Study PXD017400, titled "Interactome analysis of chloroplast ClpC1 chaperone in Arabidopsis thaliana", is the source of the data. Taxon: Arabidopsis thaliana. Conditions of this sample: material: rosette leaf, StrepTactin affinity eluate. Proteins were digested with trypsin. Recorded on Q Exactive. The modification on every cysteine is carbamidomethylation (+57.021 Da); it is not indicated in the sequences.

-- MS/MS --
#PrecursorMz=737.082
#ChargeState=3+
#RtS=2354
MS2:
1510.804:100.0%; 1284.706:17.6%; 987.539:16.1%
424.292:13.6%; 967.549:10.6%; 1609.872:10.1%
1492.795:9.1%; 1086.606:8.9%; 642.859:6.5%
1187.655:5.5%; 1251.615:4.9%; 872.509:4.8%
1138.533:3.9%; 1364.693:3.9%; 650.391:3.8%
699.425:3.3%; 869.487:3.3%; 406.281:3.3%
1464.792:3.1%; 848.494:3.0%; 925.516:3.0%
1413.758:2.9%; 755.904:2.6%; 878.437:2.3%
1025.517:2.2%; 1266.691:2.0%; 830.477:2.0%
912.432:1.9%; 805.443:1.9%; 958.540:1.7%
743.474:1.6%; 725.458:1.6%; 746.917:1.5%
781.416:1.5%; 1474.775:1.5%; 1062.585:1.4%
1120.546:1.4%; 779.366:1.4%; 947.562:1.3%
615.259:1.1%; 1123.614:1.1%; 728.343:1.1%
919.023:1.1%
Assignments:
y6	743.474
y7	872.509
y8	987.539
y9	1086.606
y10	1187.655
y11	1284.706
y11^2+	642.859
y12	1413.758
y13	1510.804
y13^2+	755.904
y14	1609.872
y14^2+	805.443
y15^2+	869.487
y16^2+	919.023
y17^2+	967.549
b6	699.425
b8	925.516
b10	1123.614
y6-H2O	725.458
y11-H2O	1266.691
y13-H2O	1492.795
y17-H2O^2+	958.540
internal PVKV	424.292
internal PVKVPE	650.391
First choice: FQPVKVPEPTVDET(fo)IQILK [good]
Formula: C102H165N23O31
Monoisotopic mass: 2208.2042 Da
Intensity explained: 85%
Bonds covered: 12 of 18
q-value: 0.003
Source protein: Chaperone protein ClpC1, chloroplastic (CLPC1, Q9FI56)
Neutral mass: 2208.224 Da